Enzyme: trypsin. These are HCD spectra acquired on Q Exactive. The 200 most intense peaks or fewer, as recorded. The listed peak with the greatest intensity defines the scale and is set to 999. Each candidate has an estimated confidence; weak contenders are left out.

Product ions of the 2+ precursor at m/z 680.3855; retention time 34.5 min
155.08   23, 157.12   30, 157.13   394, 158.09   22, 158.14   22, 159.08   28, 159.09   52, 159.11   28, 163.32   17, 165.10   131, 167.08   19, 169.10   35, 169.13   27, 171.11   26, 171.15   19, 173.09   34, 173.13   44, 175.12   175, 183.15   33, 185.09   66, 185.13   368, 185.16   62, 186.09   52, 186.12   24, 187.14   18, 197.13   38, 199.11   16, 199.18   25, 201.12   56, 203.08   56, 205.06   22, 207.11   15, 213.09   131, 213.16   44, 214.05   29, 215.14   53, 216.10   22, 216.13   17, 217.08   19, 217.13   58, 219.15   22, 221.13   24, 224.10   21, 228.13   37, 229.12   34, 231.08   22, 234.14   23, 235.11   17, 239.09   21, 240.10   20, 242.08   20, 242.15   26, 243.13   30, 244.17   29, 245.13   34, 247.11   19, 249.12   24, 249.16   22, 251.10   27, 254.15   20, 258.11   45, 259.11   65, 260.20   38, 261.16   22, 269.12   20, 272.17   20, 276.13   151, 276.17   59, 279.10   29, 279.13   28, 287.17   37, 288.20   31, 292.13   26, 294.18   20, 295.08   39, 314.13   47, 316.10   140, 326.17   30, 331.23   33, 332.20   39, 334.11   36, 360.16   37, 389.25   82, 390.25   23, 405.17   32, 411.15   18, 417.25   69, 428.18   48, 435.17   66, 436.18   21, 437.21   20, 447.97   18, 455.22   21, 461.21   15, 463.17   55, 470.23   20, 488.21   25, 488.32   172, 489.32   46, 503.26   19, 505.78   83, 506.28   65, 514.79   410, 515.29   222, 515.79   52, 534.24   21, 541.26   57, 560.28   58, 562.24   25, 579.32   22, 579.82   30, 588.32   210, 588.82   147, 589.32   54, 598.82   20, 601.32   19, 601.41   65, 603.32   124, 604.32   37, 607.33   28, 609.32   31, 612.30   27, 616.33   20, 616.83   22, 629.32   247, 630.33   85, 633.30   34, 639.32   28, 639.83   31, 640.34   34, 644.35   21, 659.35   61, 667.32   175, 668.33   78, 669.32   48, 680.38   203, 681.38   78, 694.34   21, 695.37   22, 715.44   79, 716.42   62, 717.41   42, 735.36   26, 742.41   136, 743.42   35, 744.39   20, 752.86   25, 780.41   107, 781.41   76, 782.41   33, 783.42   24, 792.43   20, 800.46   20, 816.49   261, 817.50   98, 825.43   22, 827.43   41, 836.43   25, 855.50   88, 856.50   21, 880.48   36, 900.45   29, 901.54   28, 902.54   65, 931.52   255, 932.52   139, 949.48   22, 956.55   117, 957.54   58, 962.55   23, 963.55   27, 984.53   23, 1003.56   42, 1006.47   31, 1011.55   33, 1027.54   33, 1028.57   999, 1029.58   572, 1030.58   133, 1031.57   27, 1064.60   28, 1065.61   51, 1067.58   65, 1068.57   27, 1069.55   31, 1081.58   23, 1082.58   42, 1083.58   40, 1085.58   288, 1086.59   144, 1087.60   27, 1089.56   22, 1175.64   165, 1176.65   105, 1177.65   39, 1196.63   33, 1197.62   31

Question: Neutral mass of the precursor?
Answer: That works out to 1358.756 Da: (m/z − 1.00728) × 2.

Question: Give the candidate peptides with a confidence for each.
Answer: AIFPDTNIVITR
Assignment confidence: 99%

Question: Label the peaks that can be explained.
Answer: y1 +R (175.12), y2 +T (276.17), y3 +I (389.25), y4 +V (488.32), y5 +I (601.41), y6 +N (715.44), y7 +T (816.49), y8 +D (931.52), y9 +P (1028.57), y9 2+ (514.79), y10 +F (1175.64), y10 2+ (588.32), b2 +AI (185.13), b3 +F (332.20), y1-NH3 (158.09), y9-NH3 (1011.55), y9-H2O 2+ (505.78), y10-H2O 2+ (579.32), b10-NH3 (1067.58), a2 (157.13), parent 2+ (680.38), internal PD-CO (185.09), internal IV-CO (185.16), internal IT-CO (187.14), internal IT-H2O (197.13), internal PD (213.09), internal IV (213.16), internal IT (215.14), internal TN (216.10), internal DT (217.08), internal FP-CO (217.13), internal NI (228.13), internal FP (245.13), internal IF (261.16), internal PDT (314.13), internal FPD (360.16), internal PDTN (428.18), internal PDTNI (541.26), a2 13C (158.14), y3 13C (390.25), y4 13C (489.32), y9-H2O 2+ 13C (506.28), y9 2+ 13C (515.29), y9 2+ 13C2 (515.79), y10-H2O 2+ 13C (579.82), y10 2+ 13C (588.82), y10 2+ 13C2 (589.32), y7 13C (817.50), y8 13C (932.52), y9 13C (1029.58), y9 13C2 (1030.58), b10-NH3 13C (1068.57), y10 13C (1176.65), y10 13C2 (1177.65)

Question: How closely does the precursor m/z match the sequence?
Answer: The calculated value is m/z 680.3852, and the resulting error is +0.5 ppm.